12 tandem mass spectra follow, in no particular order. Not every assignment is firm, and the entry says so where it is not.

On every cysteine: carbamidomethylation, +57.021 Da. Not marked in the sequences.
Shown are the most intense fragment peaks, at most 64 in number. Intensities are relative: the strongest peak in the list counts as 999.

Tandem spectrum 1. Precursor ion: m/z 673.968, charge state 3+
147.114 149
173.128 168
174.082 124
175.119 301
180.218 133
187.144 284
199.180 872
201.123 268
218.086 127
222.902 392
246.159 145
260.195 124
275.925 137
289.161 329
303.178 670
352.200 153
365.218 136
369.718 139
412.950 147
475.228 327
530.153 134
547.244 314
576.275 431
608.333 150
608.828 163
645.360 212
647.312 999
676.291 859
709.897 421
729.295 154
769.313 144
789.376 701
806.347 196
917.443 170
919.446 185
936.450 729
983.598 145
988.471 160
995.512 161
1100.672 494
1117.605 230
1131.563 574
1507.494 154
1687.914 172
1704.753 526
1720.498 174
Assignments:
- 175.12: y1 +R
- 289.16: y2 +N
- 547.24: y4 +EE
- 676.29: y5 +E
- 789.38: y6 +L
- 936.45: y7 +F
- 1704.75: y13
- 201.12: b2 +IS
- 173.13: a2
- 769.31: internal PHQM(ox)QM
Assignment: ISDPHQM(ox)QMFLEEENR - 65% or ISDPHQMQM(ox)FLEEENR - 35%

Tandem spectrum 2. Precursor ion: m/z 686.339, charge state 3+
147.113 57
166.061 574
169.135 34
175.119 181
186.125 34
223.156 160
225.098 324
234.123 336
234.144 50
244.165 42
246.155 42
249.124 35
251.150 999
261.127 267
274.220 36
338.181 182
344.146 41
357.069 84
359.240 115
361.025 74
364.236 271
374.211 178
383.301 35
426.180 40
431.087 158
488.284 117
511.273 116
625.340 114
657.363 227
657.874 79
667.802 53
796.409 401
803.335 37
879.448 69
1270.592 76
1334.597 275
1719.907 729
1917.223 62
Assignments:
- 175.12: y1 +R
- 246.16: y2 +A
- 359.24: y3 +L
- 488.28: y4 +E
- 625.34: y5 +H
- 796.41: y7 +GN
- 1334.60: y12
- 667.80: y12²⁺
- 251.15: b2 +IH
- 364.24: b3 +L
- 511.27: b4 +M(ox)
- 879.45: y8-CH4SO
- 1270.59: y12-CH4SO
- 223.16: a2
- 261.13: internal LM(ox)
- 374.21: internal LM(ox)L
Assignment: IHLM(ox)LVGGNYM(ox)GNHELAR - 99%
Chemical formula: C88H141N27O26S2 | Theoretical neutral mass: 2055.9983 Da | Matched intensity: 51% | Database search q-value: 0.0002 | Residues the ladder does not order: I1-H2, L5-V6, G7-M11, G12-N13

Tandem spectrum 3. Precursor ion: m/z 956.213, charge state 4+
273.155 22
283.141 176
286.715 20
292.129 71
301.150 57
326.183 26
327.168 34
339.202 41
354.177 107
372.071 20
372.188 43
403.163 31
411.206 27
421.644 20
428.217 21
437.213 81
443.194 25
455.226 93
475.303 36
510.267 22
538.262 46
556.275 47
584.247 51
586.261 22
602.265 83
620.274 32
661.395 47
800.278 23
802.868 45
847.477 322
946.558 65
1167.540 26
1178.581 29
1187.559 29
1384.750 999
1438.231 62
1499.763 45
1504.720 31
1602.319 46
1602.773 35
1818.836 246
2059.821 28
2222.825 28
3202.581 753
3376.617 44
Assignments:
- 475.30: y4
- 661.40: y6 +SV
- 847.48: y7 +W
- 946.56: y8 +V
- 1384.75: y12
- 1499.76: y13 +D
- 1178.58: y21²⁺
- 1438.23: y25²⁺
- 3202.58: y28 +PVM
- 301.15: b4
- 372.19: b5 +A
- 620.27: b7 +TM(ox)
- 283.14: b4-H2O
- 354.18: b5-H2O
- 455.23: b6-H2O
- 556.28: b7-CH4SO
- 602.27: b7-H2O
- 273.16: a4
- 443.19: internal PVMD
Assignment: AGATATM(ox)PVMDAFWGDRMGQLVDPFGHVWSVATRK - 90%
Chemical formula: C170H257N47O48S3 | Theoretical neutral mass: 3820.8276 Da | Matched intensity: 73% | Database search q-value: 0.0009 | Residues the ladder does not order: A1-T4, T6-M7, P8-M10, D11-W14, G15-V22, P24-H27, S30-V31, A32-K35

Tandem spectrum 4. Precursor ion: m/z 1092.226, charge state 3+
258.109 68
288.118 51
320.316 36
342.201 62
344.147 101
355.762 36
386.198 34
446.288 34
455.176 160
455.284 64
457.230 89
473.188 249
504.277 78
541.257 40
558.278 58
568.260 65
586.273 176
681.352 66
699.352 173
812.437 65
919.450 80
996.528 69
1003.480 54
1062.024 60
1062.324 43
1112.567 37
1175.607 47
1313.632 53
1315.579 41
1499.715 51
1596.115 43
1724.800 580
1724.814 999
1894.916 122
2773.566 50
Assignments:
- 504.28: y4
- 996.53: y8
- 1313.63: y11 +AMD
- 1499.72: y13 +GE
- 1724.80: y15 +PQ
- 919.45: y16²⁺ +L
- 1894.92: y17 +G
- 473.19: b4
- 586.27: b5 +I
- 699.35: b6 +L
- 812.44: b7 +L
- 1003.48: y18-NH3²⁺
- 455.18: b4-H2O
- 568.26: b5-H2O
- 681.35: b6-H2O
- 558.28: a5
- 258.11: internal GEA
- 342.20: internal DIL
- 344.15: internal LDD
- 455.28: internal DILL
- 457.23: internal LDDI
Assignment: ELDDILLLDIVQGLPQGEAMDINHQLSER - 90%
Chemical formula: C141H232N38O49S | Theoretical neutral mass: 3273.6551 Da | Matched intensity: 62% | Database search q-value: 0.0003 | Residues the ladder does not order: E1-D4, L8-Q12, P15-Q16, G17-E18, A19-D21, I22-Q25, L26-R29

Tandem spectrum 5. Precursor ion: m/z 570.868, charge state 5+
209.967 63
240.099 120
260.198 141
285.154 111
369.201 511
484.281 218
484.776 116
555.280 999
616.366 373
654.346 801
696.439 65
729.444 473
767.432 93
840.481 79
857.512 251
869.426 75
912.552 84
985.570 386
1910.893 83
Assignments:
- 369.20: y3 +GHR
- 555.28: y4 +W
- 654.35: y5 +V
- 767.43: y6 +I
Assignment: SQDEEHIGHVMKEMDGM(ox)IIVWGHR - 25% or SQDEEHIGHVMKEM(ox)DGMIIVWGHR - 20% or SQDEEHIGHVM(ox)KEMDGMIIVWGHR - 15%

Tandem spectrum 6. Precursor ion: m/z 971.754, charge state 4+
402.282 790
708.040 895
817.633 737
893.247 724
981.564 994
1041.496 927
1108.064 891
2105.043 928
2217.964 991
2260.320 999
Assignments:
- 402.28: y3 +VRK
- 1041.50: b10
Assignment: HGVVM(ox)DVTSVEQAQIAEEAGAVAVMVLDKLPYDVRK - 55%

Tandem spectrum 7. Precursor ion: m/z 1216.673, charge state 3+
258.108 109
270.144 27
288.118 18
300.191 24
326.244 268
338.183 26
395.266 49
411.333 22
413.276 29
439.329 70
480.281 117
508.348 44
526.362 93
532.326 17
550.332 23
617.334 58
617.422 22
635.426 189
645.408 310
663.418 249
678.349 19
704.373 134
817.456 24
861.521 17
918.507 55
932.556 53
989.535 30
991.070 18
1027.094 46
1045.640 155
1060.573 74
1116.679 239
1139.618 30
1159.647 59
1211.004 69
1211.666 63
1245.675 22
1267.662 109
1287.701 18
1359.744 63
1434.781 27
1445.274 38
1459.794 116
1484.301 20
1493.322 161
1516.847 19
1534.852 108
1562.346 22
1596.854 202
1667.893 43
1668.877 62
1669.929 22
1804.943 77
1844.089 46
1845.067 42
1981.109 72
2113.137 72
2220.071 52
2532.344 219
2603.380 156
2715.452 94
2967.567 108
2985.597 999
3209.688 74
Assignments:
- 480.28: y4
- 617.33: y5 +H
- 704.37: y6 +S
- 817.46: y7 +I
- 918.51: y8 +T
- 989.54: y9 +A
- 1060.57: y10 +A
- 1159.65: y11 +V
- 1287.70: y12 +Q
- 1459.79: y14 +TA
- 1596.85: y15 +H
- 1667.89: y16 +A
- 1804.94: y17 +H
- 2532.34: y24
- 2603.38: y25 +A
- 2985.60: y29
- 1493.32: y29²⁺
- 3209.69: y31 +SH
- 326.24: b3 +IIV
- 439.33: b4 +I
- 526.36: b5 +S
- 663.42: b6 +H
- 861.52: b8 +PT
- 932.56: b9 +A
- 1045.64: b10 +I
- 1116.68: b11 +A
- 1534.85: b15
- 1844.09: b18 +PVL
- 1981.11: b19 +H
- 991.07: b19²⁺
- 2967.57: y29-H2O
- 1484.30: y29-H2O²⁺
- 508.35: b5-H2O
- 645.41: b6-H2O
- 1516.85: b15-H2O
- 411.33: a4
- 635.43: a6
- 1211.00: prec-NH3³⁺
- 270.14: internal PTA
- 300.19: internal VIS
- 338.18: internal ISH
- 413.28: internal IVIS
Assignment: IIVISHPTAIAPGYTPVLHAHTAQVAATISHFVSK - 99%
Chemical formula: C169H267N45O45 | Theoretical neutral mass: 3646.9988 Da | Matched intensity: 83% | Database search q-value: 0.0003 | Residues the ladder does not order: I1-V3, P7-T8, P12-T15, P16-L18, T22-A23, F32-K35

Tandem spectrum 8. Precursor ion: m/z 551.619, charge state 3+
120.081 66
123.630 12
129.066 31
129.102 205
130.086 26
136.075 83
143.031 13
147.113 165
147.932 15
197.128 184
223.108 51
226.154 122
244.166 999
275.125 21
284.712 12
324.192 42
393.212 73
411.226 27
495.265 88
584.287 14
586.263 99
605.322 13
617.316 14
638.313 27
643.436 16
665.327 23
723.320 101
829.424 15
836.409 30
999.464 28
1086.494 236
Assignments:
- 147.11: y1 +K
- 244.17: y2 +P
- 605.32: y5 +FVD
- 829.42: y7 +HS
- 665.33: y11²⁺
- 324.19: b3 +(pyro)-QIV
- 411.23: b4 +S
- 129.10: y1-H2O
- 130.09: y1-NH3
- 226.15: y2-H2O
- 393.21: b4-H2O
- 197.13: a2
- 275.13: internal HH
- 120.08: Imm-F
- 136.08: Imm-Y
Assignment: (pyro)-QIVSYIHHSFVDPK - 90%
Chemical formula: C78H113N19O21 | Theoretical neutral mass: 1651.8358 Da | Matched intensity: 72% | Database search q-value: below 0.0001 | Residues the ladder does not order: Q1-V3, Y5-H7, H8-S9, F10-D12

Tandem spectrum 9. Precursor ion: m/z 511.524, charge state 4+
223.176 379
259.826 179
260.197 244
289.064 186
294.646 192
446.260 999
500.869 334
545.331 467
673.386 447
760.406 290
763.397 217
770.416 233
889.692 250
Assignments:
- 260.20: y2 +IK
- 446.26: y4 +GE
- 545.33: y5 +V
- 673.39: y7 +GA
Assignment: MRPNDKVVVM(ox)PSGAVGEIK - 50% or M(ox)RPNDKVVVMPSGAVGEIK - 40%

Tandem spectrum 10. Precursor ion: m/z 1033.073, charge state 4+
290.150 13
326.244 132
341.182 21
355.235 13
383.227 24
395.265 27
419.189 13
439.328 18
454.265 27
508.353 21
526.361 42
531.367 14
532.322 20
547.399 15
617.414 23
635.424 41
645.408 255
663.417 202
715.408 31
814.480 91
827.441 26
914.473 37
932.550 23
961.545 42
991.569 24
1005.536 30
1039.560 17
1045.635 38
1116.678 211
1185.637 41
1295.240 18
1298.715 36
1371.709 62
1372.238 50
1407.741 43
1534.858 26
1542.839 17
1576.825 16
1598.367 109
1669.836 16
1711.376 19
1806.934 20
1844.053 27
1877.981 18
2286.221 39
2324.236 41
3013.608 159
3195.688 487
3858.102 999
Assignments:
- 715.41: y6
- 814.48: y7 +V
- 961.55: y8 +F
- 1185.64: y10 +SH
- 1298.72: y11 +I
- 1039.56: y19²⁺
- 2286.22: y21 +HA
- 3013.61: y28
- 1542.84: y29²⁺ +A
- 326.24: b3 +IIV
- 439.33: b4 +I
- 526.36: b5 +S
- 663.42: b6 +H
- 932.55: b9 +PTA
- 1045.64: b10 +I
- 1116.68: b11 +A
- 1534.86: b15
- 1844.05: b18 +PVL
- 3858.10: b37
- 508.35: b5-H2O
- 645.41: b6-H2O
- 635.42: a6
- 383.23: internal PTAI
- 419.19: internal PGYT
- 454.27: internal KIDP
Assignment: IIVISHPTAIAPGYTPVLHAHTAQVAATISHFVSKIDPR - 90%
Chemical formula: C190H302N52O51 | Theoretical neutral mass: 4128.2637 Da | Matched intensity: 69% | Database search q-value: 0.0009 | Residues the ladder does not order: I1-V3, P7-A9, P12-T15, P16-L18, H19-A20, H21-T28, S30-H31, S34-D37, P38-R39

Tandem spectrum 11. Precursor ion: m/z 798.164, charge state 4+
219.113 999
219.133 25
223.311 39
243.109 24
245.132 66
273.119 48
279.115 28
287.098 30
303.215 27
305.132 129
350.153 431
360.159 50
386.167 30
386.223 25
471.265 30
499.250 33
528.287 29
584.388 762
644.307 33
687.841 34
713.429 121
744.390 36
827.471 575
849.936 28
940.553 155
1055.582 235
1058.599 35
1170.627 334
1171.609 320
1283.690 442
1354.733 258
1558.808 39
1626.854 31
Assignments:
- 303.22: y2 +KR
- 584.39: y5 +PAL
- 713.43: y6 +E
- 827.47: y7 +N
- 940.55: y8 +L
- 1055.58: y9 +D
- 528.29: y9²⁺
- 1283.69: y11 +LD
- 1354.73: y12 +A
- 1171.61: y21²⁺
- 219.11: b2 +AF
- 350.15: b3 +M
- 243.11: internal GNA
- 245.13: internal MI
- 273.12: internal TGN
- 279.12: internal FM
- 287.10: internal DGN
- 360.16: internal MID
- 386.17: internal DGNV
Assignment: AFMIDGNVLDRLFTGNAALDDLNEPALKR - 90%
Chemical formula: C140H225N39O44S | Theoretical neutral mass: 3188.6288 Da | Matched intensity: 84% | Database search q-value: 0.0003 | Residues the ladder does not order: A1-F2, I4-V8, L9-A17, L19-D20, P25-L27, K28-R29

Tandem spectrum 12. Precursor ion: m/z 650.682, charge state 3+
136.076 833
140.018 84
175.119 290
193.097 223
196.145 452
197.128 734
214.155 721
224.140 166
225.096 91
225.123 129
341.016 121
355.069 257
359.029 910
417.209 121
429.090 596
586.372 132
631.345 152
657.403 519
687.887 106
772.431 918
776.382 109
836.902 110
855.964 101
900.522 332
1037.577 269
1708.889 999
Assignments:
- 175.12: y1 +R
- 586.37: y6
- 657.40: y7 +A
- 772.43: y8 +D
- 900.52: y9 +K
- 1037.58: y10 +H
- 631.35: y12²⁺ +SH
- 687.89: y13²⁺ +L
- 1708.89: y16 +GYN
- 776.38: b7
- 224.14: b2-H2O
- 225.12: b2-NH3
- 214.16: a2
- 225.10: internal SH
- 136.08: Imm-Y
Assignment: QIGYNLSHHKDAGGAIIR - 99%
Chemical formula: C85H136N28O25 | Theoretical neutral mass: 1949.0231 Da | Matched intensity: 61% | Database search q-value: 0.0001 | Residues the ladder does not order: Q1-I2, G3-N5, G13-I17

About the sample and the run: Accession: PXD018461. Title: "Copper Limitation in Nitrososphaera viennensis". Source species: Nitrososphaera viennensis EN76. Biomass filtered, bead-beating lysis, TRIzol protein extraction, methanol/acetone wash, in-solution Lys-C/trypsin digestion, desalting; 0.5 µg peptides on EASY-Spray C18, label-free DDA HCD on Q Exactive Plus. Cleaved with trypsin. Spectrometer: Q Exactive Plus. Peaks come from MaxQuant's processed lists, in which most multiply charged fragments are given as 1+.